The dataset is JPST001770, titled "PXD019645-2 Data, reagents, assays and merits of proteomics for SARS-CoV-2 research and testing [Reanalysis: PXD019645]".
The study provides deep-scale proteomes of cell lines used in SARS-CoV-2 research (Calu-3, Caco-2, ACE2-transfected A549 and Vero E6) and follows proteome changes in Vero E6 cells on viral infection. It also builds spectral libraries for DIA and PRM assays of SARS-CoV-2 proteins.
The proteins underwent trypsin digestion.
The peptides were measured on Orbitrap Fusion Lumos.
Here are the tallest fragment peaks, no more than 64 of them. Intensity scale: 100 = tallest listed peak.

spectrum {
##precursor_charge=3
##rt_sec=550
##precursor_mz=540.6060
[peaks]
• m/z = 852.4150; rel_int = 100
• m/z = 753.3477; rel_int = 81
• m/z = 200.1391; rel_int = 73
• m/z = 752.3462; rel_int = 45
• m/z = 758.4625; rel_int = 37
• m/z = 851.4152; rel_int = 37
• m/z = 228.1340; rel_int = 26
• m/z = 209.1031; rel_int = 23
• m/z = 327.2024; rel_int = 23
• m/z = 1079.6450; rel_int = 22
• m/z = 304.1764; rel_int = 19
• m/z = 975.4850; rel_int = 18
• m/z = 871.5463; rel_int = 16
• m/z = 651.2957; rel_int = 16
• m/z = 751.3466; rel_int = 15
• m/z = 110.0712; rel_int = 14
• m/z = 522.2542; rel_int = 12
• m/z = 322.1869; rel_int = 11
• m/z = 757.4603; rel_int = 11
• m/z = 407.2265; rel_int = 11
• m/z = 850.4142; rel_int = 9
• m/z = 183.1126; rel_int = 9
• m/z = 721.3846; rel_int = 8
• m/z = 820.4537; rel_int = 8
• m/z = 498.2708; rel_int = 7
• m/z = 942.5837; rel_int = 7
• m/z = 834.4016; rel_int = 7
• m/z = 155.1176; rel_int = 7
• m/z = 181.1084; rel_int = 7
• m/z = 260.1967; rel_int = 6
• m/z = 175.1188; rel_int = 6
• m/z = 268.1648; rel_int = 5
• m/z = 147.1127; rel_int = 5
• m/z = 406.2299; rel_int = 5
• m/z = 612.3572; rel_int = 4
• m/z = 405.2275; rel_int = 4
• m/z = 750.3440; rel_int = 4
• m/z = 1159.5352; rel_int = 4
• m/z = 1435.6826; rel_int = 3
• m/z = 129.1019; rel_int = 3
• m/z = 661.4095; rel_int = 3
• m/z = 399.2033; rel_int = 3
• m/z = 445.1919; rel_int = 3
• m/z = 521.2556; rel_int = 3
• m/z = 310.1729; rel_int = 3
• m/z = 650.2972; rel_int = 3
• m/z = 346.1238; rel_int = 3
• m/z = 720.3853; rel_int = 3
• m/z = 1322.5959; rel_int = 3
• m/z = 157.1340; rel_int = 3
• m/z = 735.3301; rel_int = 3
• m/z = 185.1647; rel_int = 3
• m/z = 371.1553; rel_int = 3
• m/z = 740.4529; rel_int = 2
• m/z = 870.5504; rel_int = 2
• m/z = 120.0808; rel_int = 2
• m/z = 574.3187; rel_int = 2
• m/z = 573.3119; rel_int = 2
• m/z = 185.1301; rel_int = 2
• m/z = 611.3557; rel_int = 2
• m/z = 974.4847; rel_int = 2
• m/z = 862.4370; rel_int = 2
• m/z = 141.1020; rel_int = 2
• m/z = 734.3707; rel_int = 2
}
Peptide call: IALYC[Carbamidomethyl]HQLNIC[Carbamidomethyl]SK
Estimated probability: 0.90
Chemical formula: C70H114N20O20S2
Monoisotopic mass: 1618.7960 Da
Error: +0.1 ppm
Intensity explained: 5%
Backbone bonds with an ion: 5 of 12
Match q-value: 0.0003
Measured neutral mass: 1618.796 Da
Stretches of unproven order: I1-A2, C5-H6, Q7-S12
Peak labels:
- y1, 147.1127
- y7, 862.4370
- y9, 1159.5352
- y10, 1322.5959
- y11, 1435.6826
- b2, 185.1301
- y1-18, 129.1019
- a2, 157.1340
- Imm-H, 110.0712